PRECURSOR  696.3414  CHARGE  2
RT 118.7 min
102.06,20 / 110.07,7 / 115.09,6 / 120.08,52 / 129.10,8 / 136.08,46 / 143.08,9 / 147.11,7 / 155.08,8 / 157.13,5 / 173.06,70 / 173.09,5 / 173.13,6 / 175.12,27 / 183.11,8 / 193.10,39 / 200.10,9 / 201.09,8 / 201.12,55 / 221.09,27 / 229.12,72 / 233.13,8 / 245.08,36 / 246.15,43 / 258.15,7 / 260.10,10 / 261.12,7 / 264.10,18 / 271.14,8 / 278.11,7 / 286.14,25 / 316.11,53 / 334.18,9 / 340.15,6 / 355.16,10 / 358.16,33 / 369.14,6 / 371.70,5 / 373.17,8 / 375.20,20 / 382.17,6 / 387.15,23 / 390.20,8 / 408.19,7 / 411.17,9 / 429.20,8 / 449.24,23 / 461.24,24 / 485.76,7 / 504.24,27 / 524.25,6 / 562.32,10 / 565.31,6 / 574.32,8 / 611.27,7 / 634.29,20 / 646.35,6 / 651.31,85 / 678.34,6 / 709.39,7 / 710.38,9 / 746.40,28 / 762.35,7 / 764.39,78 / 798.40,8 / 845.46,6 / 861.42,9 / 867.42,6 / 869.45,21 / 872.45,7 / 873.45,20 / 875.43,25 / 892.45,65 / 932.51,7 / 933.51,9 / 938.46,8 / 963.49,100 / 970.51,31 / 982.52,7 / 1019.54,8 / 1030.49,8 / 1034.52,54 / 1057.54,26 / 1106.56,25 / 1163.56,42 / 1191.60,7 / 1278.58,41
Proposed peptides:
* IDEAAQLFEEAR	0.99
Modifications: none; Molecular formula: C60H94N16O22; Explained intensity: 58%; Bond coverage: 11 of 11
Assignments: 175.12 [y1], 246.15 [y2], 375.20 [y3], 504.24 [y4], 651.31 [y5], 764.39 [y6], 892.45 [y7], 963.49 [y8], 1034.52 [y9], 1163.56 [y10], 1278.58 [y11], 229.12 [b2], 358.16 [b3], 429.20 [b4], 875.43 [y7-NH3], 340.15 [b3-H2O], 611.27 [b6-NH3], 201.12 [a2], 115.09 [int. AA-CO], 143.08 [int. AA], 173.09 [int. EA-CO], 200.10 [int. AQ], 201.09 [int. EA], 245.08 [int. DE], 271.14 [int. AAQ], 316.11 [int. DEA], 387.15 [int. DEAA], 390.20 [int. LFE], 102.06 [immonium E], 120.08 [immonium F]

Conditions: Protease used: trypsin. The mass spectrometer was Q Exactive.